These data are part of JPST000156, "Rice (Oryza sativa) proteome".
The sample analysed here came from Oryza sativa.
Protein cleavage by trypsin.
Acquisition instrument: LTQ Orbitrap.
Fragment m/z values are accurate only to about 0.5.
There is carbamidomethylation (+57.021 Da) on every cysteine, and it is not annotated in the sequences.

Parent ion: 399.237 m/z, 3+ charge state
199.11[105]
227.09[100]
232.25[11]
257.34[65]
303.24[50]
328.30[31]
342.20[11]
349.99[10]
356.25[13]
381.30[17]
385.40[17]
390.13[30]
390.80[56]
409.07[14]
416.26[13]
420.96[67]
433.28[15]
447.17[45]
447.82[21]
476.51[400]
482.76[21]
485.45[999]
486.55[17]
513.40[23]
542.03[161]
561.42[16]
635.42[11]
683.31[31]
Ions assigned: y9++ 485.45; y9-H2O++ 476.51; y10++ 542.03; a2 199.11; b2 227.09; y8++ 420.96; y7+++ 257.34; a3 328.30; b6 635.42
Best match: LLEAAHPGLFK (prob. 0.99)
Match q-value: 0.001
Protein: Os02g0771200 protein (Os02g0771200, Q6ZHH2)
Precursor neutral mass: 1194.689 Da